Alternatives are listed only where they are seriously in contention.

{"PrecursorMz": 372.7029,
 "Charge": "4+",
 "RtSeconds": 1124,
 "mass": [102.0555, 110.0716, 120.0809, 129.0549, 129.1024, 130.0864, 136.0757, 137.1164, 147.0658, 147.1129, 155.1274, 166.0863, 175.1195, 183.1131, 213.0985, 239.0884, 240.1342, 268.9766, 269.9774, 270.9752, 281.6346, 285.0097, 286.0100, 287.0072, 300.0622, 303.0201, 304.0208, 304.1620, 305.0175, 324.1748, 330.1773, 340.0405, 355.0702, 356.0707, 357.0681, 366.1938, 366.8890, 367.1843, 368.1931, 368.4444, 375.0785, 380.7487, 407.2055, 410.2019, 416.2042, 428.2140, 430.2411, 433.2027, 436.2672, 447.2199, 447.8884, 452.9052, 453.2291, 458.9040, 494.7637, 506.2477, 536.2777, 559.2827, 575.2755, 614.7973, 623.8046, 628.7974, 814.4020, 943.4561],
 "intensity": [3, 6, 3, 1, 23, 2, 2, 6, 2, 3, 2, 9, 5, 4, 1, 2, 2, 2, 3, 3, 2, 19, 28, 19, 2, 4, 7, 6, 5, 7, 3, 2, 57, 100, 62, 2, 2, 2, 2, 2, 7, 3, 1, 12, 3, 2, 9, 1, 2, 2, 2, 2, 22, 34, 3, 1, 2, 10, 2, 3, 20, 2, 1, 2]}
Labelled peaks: 102.06 E immonium; 175.12 y1; 304.16 y2; 330.18 y8+++; 366.19 y6++; 368.44 precursor-NH3++++; 416.20 y10+++; 430.24 y7++; 433.20 y3; 458.90 y11+++; 494.76 y8++; 559.28 y9++; 575.28 y5; 614.80 y10-H2O++; 623.80 y10++
Possible sequences: {"IKEEEKRAAEER": "99%"}
Chemical formula: C61H106N20O23; Matched intensity: 19%; Cleavages seen: 10 of 11; Source protein: Caldesmon (CALD1, Q05682); Taxon: Homo sapiens; Stretches of unproven order: none

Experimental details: In terms of species, the sample is from Homo sapiens. Recorded for this sample: material: prostate tissue, FFPE radical prostatectomy; extract: whole cell protein extract, FASP digest; method: super-SILAC spike-in, SAX fractionation, Q Exactive. Proteins were subjected to digestion with trypsin. Which fragmentation method? HCD.